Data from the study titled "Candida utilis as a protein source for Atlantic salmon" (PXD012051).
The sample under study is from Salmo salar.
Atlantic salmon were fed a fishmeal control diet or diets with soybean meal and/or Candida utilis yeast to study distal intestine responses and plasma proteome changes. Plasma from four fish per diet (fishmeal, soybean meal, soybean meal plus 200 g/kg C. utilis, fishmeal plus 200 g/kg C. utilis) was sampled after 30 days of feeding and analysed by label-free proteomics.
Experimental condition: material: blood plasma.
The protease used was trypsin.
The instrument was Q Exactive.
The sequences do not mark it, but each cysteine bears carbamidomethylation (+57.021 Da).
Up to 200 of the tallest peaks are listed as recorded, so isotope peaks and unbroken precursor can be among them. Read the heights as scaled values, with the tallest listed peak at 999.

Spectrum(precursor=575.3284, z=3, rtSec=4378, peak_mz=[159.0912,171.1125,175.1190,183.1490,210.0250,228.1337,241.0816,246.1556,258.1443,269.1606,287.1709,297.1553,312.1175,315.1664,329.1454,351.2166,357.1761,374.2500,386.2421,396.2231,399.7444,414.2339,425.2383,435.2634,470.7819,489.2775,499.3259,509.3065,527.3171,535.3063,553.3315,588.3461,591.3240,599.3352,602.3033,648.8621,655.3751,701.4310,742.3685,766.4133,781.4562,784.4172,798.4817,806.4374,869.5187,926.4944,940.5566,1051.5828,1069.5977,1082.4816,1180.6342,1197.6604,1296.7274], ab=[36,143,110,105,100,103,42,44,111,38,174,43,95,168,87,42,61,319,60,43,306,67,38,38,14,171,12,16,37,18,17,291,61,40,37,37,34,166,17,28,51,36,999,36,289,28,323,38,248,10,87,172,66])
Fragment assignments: 175.12 is y1; 246.16 is y2; 374.25 is y3; 489.28 is y4; 588.35 is y5; 701.43 is y6; 351.22 is y6^2; 798.48 is y7; 399.74 is y7^2; 869.52 is y8; 435.26 is y8^2; 940.56 is y9; 470.78 is y9^2; 1069.60 is y10; 535.31 is y10^2; 1197.66 is y11; 599.34 is y11^2; 1296.73 is y12; 648.86 is y12^2; 171.11 is b2; 258.14 is b3; 315.17 is b4; 527.32 is b6; 655.38 is b7; 784.42 is b8; 926.49 is b10; 781.46 is y7-NH3; 1051.58 is y10-H2O; 1180.63 is y11-NH3; 297.16 is b4-H2O; 509.31 is b6-H2O; 766.41 is b8-H2O; 287.17 is a4; 499.33 is a6; 228.13 is int VQ; 329.15 is int QEA; 357.18 is int VQE; 414.23 is int VDKA; 425.24 is int PLVD; 553.33 is int PLVDK
ID: IGSGLVQEAAPLVDKAR
Probability correct: 0.99
Lower-ranked matches: -
Modifications: none | Elemental formula: C75H130N22O24 | Theoretical neutral mass: 1722.9628 Da | Mass error: +0.3 ppm | Matched intensity: 88% | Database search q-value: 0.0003 | Precursor neutral mass: 1722.963 Da